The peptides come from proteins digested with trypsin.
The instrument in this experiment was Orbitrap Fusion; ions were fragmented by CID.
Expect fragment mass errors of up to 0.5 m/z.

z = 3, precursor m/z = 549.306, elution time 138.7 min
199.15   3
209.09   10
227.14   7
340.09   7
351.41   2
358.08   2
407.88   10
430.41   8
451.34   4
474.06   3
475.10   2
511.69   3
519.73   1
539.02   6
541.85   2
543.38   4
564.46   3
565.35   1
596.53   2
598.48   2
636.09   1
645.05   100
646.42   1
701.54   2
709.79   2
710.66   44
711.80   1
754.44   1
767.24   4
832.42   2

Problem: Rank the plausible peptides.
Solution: IP(+15.99)MPDFDLHLK(+304.21) (0.90) / IPM(+15.99)PDFDLHLK(+304.21) (0.05)
The site of the modification is ambiguous.

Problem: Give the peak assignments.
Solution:
| m/z | ion |
|---|---|
| 451.34 | y1 |
| 564.46 | y2 |
| 701.54 | y3 |
| 539.02 | y6++ |
| 645.05 | y8++ |
| 430.41 | y8+++ |
| 710.66 | y9++ |
| 474.06 | y9+++ |
| 767.24 | y10++ |
| 511.69 | y10+++ |
| 227.14 | b2 |
| 832.42 | b7 |
| 541.85 | b9++ |
| 209.09 | b2-H2O |
| 199.15 | a2 |
| 407.88 | b7-H2O++ or y4++ |
| 543.38 | prec-H2O+++ |
| 565.35 | y2 13C |

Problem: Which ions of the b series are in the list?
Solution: b2, b7 and b9.